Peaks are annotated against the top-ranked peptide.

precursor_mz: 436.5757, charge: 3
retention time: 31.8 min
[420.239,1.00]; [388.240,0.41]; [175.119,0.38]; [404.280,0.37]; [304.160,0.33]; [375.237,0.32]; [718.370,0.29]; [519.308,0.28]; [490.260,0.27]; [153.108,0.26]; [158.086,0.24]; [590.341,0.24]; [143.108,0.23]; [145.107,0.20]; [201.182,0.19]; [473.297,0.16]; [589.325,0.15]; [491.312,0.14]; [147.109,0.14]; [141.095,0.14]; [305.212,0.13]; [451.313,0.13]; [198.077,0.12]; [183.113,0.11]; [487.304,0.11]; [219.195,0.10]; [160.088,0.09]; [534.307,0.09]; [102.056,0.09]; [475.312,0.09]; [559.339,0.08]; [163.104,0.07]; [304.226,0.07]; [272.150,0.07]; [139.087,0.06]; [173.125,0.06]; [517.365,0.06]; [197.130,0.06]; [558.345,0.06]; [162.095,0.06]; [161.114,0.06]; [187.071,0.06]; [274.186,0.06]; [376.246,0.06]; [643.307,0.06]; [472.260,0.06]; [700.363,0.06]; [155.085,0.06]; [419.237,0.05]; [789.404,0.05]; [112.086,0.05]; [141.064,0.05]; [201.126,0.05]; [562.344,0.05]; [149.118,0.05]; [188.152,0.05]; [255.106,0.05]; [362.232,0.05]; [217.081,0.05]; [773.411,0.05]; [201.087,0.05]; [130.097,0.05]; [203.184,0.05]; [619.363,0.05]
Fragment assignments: y1+ (175.119), y2+ (274.186), y3+ (375.237), y4+ (490.260), y5+ (589.325), y6+ (718.370), y7+ (789.404), b1+ (420.239), b2+ (519.308), b3+ (590.341), y4-H2O+ (472.260), y6-H2O+ (700.363), a2+ (491.312), a3+ (562.344), imm. E (102.056), imm. R-NH3 (112.086), whole tag (305.212)
Rank 1: (itraq8)-DVAEVDTVR
Conf.: secure, 99%
PTMs: an iTRAQ 8-plex tag on the N-terminus
Formula: C48[13C]7H94N15[15N]O20
Calculated mass: 1306.7035 Da
Precursor error: +1.3 ppm
Explained intensity: 42%
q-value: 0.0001
Taxon: Homo sapiens
Precursor neutral mass: 1306.705 Da

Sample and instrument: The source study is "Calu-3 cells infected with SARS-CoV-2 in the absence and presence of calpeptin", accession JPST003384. Sample source (organism): Homo sapiens. Recorded for this sample: strain: Calu-3; material: cells. Protease used: trypsin. Instrument of acquisition: TripleTOF 5600.